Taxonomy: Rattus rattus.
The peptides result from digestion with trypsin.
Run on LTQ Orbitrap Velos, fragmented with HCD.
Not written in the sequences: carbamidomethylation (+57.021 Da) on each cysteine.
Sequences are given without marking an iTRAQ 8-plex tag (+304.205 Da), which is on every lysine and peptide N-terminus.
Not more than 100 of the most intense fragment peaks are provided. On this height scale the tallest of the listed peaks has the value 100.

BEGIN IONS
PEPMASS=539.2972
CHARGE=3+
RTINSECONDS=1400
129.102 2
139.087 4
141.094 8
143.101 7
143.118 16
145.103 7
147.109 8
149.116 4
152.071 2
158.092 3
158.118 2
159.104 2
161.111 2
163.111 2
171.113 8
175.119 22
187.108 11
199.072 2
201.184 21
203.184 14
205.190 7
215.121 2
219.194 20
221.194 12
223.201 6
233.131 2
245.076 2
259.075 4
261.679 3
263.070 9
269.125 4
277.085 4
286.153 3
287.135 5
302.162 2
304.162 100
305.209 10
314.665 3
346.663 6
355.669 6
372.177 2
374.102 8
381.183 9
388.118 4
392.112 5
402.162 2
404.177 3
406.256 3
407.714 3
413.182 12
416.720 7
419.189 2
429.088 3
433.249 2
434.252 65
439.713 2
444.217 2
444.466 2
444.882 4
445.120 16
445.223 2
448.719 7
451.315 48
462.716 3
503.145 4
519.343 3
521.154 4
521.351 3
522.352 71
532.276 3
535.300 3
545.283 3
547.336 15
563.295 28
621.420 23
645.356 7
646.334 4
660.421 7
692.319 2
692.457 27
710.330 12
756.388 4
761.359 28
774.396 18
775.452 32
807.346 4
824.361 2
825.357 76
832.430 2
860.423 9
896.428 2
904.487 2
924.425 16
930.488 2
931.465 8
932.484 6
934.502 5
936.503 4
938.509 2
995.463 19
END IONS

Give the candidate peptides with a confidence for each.
EEM[Oxidation]DVAVAK
Conf.: 0.99
Other contenders: n/a

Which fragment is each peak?
- y2++, 261.679
- intact tag, 305.209
- int EM[Oxidation]D-H2O, 374.102
- int EM[Oxidation]D, 392.112
- a1, 406.256
- b1, 434.252
- y1, 451.315
- y2, 522.352
- a2, 535.300
- b2-H2O, 545.283
- b2, 563.295
- y3, 621.420
- b3-CH4SO, 646.334
- b3-H2O, 692.319
- y4, 692.457
- b3, 710.330
- b4-CH4SO, 761.359
- b4-H2O, 807.346
- b4, 825.357
- b5-CH4SO, 860.423
- a5, 896.428
- b5, 924.425
- b6-CH4SO, 931.465
- b6-CH4SO isotope, 932.484
- b6, 995.463

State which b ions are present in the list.
b1, b2, b3, b4, b5 and b6.

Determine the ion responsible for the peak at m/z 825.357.
The ion observed at m/z 825.357 is b4. It represents the first 4 residues (EEMD), charge 1+.